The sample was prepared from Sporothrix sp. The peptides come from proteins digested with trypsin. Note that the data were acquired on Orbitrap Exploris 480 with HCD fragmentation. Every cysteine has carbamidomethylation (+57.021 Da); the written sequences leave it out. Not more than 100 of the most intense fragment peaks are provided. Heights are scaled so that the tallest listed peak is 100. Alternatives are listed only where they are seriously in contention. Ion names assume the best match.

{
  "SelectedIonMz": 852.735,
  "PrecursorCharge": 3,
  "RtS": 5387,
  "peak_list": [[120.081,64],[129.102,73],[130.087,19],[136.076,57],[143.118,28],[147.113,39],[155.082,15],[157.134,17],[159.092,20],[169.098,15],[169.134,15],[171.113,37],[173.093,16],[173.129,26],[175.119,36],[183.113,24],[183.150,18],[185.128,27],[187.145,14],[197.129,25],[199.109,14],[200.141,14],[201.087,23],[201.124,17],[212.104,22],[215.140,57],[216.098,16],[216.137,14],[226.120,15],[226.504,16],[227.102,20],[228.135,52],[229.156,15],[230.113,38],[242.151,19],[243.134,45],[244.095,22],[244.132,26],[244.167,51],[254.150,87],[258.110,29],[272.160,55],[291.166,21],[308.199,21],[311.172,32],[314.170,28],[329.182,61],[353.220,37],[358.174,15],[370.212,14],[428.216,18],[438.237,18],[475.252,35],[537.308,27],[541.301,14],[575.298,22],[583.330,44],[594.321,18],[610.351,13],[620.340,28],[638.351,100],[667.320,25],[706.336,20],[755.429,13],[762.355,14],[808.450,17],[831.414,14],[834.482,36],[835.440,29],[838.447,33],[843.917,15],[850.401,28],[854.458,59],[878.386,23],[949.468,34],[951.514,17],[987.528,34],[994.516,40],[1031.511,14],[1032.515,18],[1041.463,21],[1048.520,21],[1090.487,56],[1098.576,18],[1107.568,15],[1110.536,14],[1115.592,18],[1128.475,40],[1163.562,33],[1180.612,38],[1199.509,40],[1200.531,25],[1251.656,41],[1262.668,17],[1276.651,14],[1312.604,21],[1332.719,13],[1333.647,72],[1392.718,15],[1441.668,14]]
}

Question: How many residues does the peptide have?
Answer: A total of 23 residues.

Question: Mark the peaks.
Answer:
147.113 y1 +K
291.166 y3 +SG
438.237 y4 +F
575.298 y5 +H
706.336 y6 +M
878.386 y8 +GD
1041.463 y9 +Y
1128.475 y10 +S
1199.509 y11 +A
1312.604 y12 +L
1441.668 y13 +E
228.135 b2 +LN
329.182 b3 +T
129.102 y1-H2O
130.087 y1-NH3
311.172 b3-H2O
200.141 a2
254.150 LAS-H2O internal
272.160 LAS internal
314.170 ELA internal
358.174 QTQ internal
120.081 imm(F)
136.076 imm(Y)

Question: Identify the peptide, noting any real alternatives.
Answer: LNTLMGQTQQELASYGDMHFSGK, confident

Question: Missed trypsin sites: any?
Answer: Zero.